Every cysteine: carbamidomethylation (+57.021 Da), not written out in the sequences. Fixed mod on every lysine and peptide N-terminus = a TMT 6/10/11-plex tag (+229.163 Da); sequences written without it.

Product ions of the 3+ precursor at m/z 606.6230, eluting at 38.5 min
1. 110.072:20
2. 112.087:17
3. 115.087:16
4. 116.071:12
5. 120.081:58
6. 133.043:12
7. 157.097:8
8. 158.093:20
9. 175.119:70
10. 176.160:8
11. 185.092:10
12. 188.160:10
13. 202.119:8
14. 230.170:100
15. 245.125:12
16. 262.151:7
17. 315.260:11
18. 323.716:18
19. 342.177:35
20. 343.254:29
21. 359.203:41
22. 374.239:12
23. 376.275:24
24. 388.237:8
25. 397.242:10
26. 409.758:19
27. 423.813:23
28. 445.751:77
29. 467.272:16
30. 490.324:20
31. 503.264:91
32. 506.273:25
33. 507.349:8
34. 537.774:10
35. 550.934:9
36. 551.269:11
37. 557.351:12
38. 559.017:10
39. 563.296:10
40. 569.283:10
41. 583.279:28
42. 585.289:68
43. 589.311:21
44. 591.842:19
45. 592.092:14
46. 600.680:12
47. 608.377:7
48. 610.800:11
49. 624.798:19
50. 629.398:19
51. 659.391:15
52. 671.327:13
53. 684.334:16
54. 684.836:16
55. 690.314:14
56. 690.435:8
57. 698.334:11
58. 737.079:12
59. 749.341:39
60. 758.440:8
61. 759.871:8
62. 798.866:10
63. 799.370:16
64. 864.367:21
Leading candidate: LFREDDCM(+15.99)FPSR (0.99)
PTMs: oxidation on M8
Formula: C75[13C]4H121N20[15N]O24S2
Calculated monoisotopic mass: 1816.8439 Da
Backbone bonds with an ion: 11 of 11
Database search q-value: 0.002
From protein: Protein O-glucosyltransferase 1 (Poglut1, Q8BYB9)
Protein positions: 96-107
Identified fragments: [(230.17, "tag ion"), (503.26, "b6(2+)"), (445.75, "b5(2+)"), (175.12, "y1"), (585.29, "p-64(3+)"), (120.08, "F immonium"), (359.20, "y3"), (749.34, "y6-64"), (342.18, "y3-17"), (343.25, "b1"), (583.28, "b7(2+)"), (506.27, "y4"), (589.31, "y5-64"), (864.37, "y7-64"), (158.09, "y1-17"), (490.32, "b2"), (629.40, "b3-17"), (323.72, "b3(2+)"), (112.09, "R-17 immonium"), (245.13, "y2-17"), (133.04, "C(cam) immonium"), (315.26, "a1"), (185.09, "int(PS)"), (388.24, "b4(2+)"), (157.10, "int(PS-28)"), (758.44, "b4-17"), (262.15, "y2")]

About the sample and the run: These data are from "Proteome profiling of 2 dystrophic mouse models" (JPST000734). Origin (species): Mus musculus. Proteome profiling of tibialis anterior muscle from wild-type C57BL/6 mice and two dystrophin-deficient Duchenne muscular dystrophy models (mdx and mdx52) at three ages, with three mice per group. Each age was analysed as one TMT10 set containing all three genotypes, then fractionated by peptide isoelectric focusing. Muscle cryosections lysed in SDS, filter-aided digestion with trypsin, TMT10plex labelling, IPG-IEF pH 3.7-4.9 peptide fractionation; nanoLC C18 with DMSO/formic acid gradient, Q Exactive data-dependent top-5 HCD. Experimental condition: strain: C57BL/6 background; material: tibialis anterior muscle; health: mixed: healthy and Duchenne muscular dystrophy models; time: 16 weeks of age; multiplexed genotypes: wild type, mdx, mdx52 (3 mice each); fraction: IEF fraction 50. Proteolysis: trypsin. Recorded with HCD fragmentation (instrument: Q Exactive).